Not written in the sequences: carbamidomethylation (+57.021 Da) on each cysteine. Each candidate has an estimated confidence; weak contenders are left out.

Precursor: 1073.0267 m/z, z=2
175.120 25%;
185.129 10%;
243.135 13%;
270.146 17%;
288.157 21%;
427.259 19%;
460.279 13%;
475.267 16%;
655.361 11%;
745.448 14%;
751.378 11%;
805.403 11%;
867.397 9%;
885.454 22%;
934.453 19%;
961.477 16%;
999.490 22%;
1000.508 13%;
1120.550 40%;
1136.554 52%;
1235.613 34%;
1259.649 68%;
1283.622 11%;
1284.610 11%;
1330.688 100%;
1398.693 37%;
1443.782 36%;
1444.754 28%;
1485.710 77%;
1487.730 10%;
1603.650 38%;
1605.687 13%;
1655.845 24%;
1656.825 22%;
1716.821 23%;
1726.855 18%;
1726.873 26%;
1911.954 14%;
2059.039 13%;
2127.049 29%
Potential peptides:
1. SSLMAGLSYVHNTEYGFLR	0.99
Modified residues: none | Chemical formula: C96H145N25O29S | Calculated mass: 2144.0361 Da | Precursor error: +1.3 ppm | Backbone bonds with an ion: 11 of 18 | Precursor neutral mass: 2144.039 Da | Order taken from the database: S1-L3, G6-L7, T13-E14, Y15-L18
Peak assignments: 175.12 y1 | 655.36 y5 | 885.45 y7 | 999.49 y8 | 1136.55 y9 | 1235.61 y10 | 1398.69 y11 | 1485.71 y12 | 1655.85 y14 | 1726.86 y15 | 288.16 b3 | 475.27 y4-NH3 | 270.15 b3-H2O

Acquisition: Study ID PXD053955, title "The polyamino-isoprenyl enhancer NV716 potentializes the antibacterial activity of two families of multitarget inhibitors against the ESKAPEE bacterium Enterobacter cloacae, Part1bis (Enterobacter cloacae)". The sample material stems from Enterobacter cloacae. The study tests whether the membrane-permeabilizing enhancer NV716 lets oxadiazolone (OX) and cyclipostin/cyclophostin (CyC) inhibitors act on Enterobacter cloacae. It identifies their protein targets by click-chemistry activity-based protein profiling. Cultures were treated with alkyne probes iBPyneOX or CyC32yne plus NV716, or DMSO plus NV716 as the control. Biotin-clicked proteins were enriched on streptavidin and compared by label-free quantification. Sample details: strain: ATCC 23355; material: cell lysate; extract: streptavidin enrichment of click-labelled proteins. The digestion used trypsin. For these measurements the instrument was Q Exactive Plus. These are deconvoluted peaks, so an ion of higher charge, the precursor included, can appear at its 1+ m/z.